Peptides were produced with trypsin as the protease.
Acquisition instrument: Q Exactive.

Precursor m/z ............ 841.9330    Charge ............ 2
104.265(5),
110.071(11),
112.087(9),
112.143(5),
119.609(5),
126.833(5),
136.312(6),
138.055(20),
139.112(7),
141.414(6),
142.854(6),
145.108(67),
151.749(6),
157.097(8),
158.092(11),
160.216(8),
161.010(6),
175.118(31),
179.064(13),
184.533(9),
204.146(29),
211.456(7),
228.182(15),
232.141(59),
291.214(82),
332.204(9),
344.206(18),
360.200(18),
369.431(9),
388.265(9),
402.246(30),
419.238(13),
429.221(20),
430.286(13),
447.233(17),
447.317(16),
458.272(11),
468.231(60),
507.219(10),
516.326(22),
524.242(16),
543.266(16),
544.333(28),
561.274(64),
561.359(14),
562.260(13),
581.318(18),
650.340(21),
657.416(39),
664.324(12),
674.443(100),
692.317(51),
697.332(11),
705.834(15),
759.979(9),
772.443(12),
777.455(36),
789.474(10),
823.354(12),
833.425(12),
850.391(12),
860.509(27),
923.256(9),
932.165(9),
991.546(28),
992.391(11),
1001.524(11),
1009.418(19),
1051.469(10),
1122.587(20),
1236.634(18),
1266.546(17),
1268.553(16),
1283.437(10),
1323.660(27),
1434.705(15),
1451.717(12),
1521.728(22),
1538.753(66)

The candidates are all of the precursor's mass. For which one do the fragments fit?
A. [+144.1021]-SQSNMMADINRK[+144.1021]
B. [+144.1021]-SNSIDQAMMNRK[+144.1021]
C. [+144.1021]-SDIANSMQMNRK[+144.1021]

A, which is [+144.1021]-SQSNMMADINRK[+144.1021].

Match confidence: 0.99
Labelled peaks: 112.087: R-NH3 immonium; 145.108: tag ion; 204.146: a1; 232.141: b1; 291.214: y1; 332.204: a2; 360.200: b2; 419.238: a3; 429.221: b3-H2O; 430.286: y2-NH3; 447.233: b3; 447.317: y2; 543.266: b4-H2O; 544.333: y3-NH3; 561.274: b4; 561.359: y3; 657.416: y4-NH3; 664.324: a5; 674.443: y4; 692.317: b5; 772.443: y5-NH3; 789.474: y5; 823.354: b6; 833.425: parent-NH3^2+; 860.509: y6; 991.546: y7; 992.391: b8-NH3; 1009.418: b8; 1122.587: y8; 1236.634: y9; 1323.660: y10; 1434.705: y11-NH3; 1451.717: y11